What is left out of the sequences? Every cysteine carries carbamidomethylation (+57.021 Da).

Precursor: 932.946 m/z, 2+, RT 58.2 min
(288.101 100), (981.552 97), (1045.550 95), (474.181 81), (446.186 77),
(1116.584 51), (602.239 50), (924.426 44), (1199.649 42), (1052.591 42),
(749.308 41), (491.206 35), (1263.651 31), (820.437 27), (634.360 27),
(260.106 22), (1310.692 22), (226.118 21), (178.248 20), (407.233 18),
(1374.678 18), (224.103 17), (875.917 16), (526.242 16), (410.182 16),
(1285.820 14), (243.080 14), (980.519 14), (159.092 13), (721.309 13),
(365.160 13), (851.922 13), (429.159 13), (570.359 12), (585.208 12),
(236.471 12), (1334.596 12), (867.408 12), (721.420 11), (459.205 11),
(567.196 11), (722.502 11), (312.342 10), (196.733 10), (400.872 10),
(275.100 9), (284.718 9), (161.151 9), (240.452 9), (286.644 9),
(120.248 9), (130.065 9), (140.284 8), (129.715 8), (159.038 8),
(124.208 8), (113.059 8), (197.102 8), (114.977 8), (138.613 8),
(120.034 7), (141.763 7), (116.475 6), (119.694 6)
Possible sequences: {"(+42.01)-MNWQFAPQWNLM(+15.99)LK": "good, 90%"}
Mods: acetylation on the N-terminus and oxidation on M12
Calculated monoisotopic mass: 1863.8800 Da
Explained intensity: 67%
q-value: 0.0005
Measured neutral mass: 1863.877 Da
What each peak is: 288.101 (b2) | 981.552 (y8-64) | 1045.550 (y8) | 474.181 (b3) | 446.186 (a3) | 1116.584 (y9) | 602.239 (b4) | 924.426 (p-17^2) | 1199.649 (y10-64) | 1052.591 (y9-64) | 749.308 (b5) | 1263.651 (y10) | 820.437 (y6) | 634.360 (y5) | 260.106 (a2) | 226.118 (int(PQ)) | 407.233 (y3) | 1374.678 (y11-17) | 526.242 (int(PQWN)) | 159.092 (W immonium) | 721.309 (a5) | 570.359 (y5-64) | 585.208 (b4-17)

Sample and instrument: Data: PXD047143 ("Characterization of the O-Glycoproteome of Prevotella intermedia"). organism=Prevotella intermedia ATCC 25611 = DSM 20706. Experimental condition: strain: ATCC 25611. Proteolysis: trypsin. MS used: Orbitrap Fusion Lumos.